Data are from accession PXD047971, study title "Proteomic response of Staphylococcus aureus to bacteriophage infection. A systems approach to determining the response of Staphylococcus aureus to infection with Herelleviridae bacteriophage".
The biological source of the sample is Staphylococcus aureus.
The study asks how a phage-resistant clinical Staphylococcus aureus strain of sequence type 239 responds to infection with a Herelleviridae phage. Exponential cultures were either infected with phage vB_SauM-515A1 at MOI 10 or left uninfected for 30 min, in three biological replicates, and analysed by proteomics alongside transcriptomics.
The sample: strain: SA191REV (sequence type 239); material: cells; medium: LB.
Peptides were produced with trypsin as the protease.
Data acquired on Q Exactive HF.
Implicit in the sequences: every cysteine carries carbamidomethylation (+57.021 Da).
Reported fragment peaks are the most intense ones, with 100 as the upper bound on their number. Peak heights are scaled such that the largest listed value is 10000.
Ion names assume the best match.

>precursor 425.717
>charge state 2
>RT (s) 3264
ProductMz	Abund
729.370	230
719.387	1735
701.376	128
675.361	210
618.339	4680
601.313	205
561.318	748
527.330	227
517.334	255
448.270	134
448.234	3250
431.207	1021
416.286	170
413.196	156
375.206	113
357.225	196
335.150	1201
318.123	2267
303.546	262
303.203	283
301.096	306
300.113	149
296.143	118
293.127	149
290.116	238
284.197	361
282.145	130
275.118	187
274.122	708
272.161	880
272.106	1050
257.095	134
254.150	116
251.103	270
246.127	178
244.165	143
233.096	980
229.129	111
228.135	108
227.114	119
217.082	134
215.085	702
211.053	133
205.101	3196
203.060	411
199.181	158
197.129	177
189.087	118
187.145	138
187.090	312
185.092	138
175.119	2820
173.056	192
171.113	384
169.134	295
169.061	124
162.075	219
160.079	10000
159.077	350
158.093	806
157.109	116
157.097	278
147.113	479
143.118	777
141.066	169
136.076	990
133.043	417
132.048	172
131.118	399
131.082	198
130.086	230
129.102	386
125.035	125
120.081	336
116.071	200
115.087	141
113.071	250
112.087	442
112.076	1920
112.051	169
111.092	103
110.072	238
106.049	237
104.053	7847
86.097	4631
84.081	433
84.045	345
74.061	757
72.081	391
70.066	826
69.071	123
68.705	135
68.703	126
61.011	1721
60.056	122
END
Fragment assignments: imm. T = 74.061, imm. L/I = 86.097, imm. M = 104.053, imm. R-NH3 = 112.087, int TG-CO = 131.082, imm. C(cam) = 133.043, int TG-H2O = 141.066, int GI-CO = 143.118, y1-H2O = 157.109, y1-NH3 = 158.093, int TG = 159.077, int GI = 171.113, y1 = 175.119, a2 = 205.101, b2-H2O = 215.085, b2 = 233.096, int LC-CO = 246.127, int TGI-H2O = 254.150, b3-H2O = 272.106, int TGI = 272.161, int LC = 274.122, int GIL = 284.197, b3 = 290.116, y2-NH3 = 318.123, y2 = 335.150, y3-NH3 = 431.207, y3 = 448.234, y4 = 561.318, y5-NH3 = 601.313, y5 = 618.339, y6-H2O = 701.376, y6 = 719.387
Interpretation: MTGILCR (confidence 99%)
Mods: only the fixed ones
Theoretical neutral mass: 849.4201 Da
Explained intensity: 61%
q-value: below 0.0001
Observed mass: 849.419 Da
Residues whose order the peaks leave open: none